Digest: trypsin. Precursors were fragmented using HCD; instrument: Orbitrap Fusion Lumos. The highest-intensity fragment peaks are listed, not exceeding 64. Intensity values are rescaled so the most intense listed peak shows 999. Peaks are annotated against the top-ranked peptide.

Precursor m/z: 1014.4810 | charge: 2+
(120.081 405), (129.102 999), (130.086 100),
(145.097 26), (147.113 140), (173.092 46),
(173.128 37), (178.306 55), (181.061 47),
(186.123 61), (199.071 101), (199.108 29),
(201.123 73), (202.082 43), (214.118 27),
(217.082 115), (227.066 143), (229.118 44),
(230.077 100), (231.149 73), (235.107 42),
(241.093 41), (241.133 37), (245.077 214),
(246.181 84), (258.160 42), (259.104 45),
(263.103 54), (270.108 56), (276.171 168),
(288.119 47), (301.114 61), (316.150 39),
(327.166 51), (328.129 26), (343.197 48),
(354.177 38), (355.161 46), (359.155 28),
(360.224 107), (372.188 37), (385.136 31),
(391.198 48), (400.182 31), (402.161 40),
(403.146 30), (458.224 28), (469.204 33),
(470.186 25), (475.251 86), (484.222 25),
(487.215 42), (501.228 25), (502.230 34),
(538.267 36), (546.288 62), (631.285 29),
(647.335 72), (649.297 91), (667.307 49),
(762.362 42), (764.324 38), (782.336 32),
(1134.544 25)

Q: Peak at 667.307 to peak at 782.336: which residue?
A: Peak-to-peak difference 115.029; matches aspartate (D), residue mass 115.027.

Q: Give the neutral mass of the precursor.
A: Taking the proton mass 1.00728 off the m/z and then multiplying by 2 gives 2026.947 Da.

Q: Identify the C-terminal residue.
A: Residue: lysine (K).

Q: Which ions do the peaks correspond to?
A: y1 147.113, y2 246.181, y3 360.224, y4 475.251, y5 546.288, y6 647.335, y7 762.362, b2 245.077, b5 667.307, b6 782.336, y1-H2O 129.102, y1-NH3 130.086, y3-NH3 343.197, y4-NH3 458.224, b2-H2O 227.066, b4-H2O 502.230, b5-H2O 649.297, b6-H2O 764.324, a2 217.082, int GNS-H2O 241.093, int GNS 259.104, int DTA-H2O 270.108, int DTA 288.119, int ADN 301.114, int SLD 316.150, int LGNS 372.188, int DFK 391.198, int DLGN 400.182, int TADN 402.161, int DTAD 403.146, int DFKF 538.267, Imm-F 120.081

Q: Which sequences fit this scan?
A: EDFKFDLGNSLDTADNVK
Certainty: 99%

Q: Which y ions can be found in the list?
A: y1, y2, y3, y4, y5, y6 and y7.

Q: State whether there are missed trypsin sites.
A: Missed cleavages: 1; C-terminal to K4.

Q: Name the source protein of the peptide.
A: Tyrosinase copper-binding domain-containing protein (O3P69_004988, A0AAW0UDF1), residues 439 to 456 (shared; other genes: 1).

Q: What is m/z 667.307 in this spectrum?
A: The ion observed at m/z 667.307 is b5. It represents the first 5 residues (EDFKF), charge 1+.